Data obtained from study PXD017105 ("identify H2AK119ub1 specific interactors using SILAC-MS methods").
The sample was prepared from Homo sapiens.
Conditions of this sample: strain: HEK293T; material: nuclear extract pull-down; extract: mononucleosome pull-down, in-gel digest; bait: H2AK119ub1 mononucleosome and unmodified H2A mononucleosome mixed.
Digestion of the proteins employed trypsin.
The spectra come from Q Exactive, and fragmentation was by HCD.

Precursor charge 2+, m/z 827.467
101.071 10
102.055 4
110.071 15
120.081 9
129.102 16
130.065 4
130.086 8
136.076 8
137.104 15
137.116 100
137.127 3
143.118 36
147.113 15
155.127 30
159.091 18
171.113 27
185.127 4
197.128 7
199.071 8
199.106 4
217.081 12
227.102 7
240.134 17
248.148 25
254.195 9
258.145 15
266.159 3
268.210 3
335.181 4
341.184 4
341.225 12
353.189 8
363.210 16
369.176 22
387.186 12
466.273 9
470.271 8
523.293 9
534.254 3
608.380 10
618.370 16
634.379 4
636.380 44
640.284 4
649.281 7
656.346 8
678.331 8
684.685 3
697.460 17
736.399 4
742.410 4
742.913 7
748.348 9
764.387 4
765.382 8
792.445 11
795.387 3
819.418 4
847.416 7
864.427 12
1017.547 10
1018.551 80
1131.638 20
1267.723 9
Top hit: GLSEK(+8.01)LPEK(+8.01)WESVK(+8.01) - 0.99
Formula: C56[13C]18H120N12[15N]6O23
Explained intensity: 74%
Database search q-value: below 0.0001
Protein match: Ribosomal L1 domain-containing protein 1 (RSL1D1, O76021)
Protein positions: 236-249
Neutral mass: 1652.919 Da
Order taken from the database: G1-L2, P7-E8
What each peak is: 155.127 = y1; 254.195 = y2; 341.225 = y3; 470.271 = y4; 656.346 = y5; 792.445 = y6; 1018.551 = y8; 1131.638 = y9; 1267.723 = y10; 634.379 = y10^2; 742.410 = y12^2; 171.113 = b2; 258.145 = b3; 387.186 = b4; 523.293 = b5; 636.380 = b6; 137.116 = y1-18; 240.134 = b3-18; 369.176 = b4-18; 618.370 = b6-18; 143.118 = a2; 608.380 = a6; 199.071 = internal-SE-18; 199.106 = internal-PE-28; 217.081 = internal-SE; 227.102 = internal-PE; 248.148 = internal-EK(+8.01)-18; 266.159 = internal-EK(+8.01); 335.181 = internal-SEK(+8.01)-18; 353.189 = internal-SEK(+8.01); 363.210 = internal-PEK(+8.01); 466.273 = internal-LSEK(+8.01); 678.331 = internal-PEK(+8.01)WE; 102.055 = E immonium; 159.091 = W immonium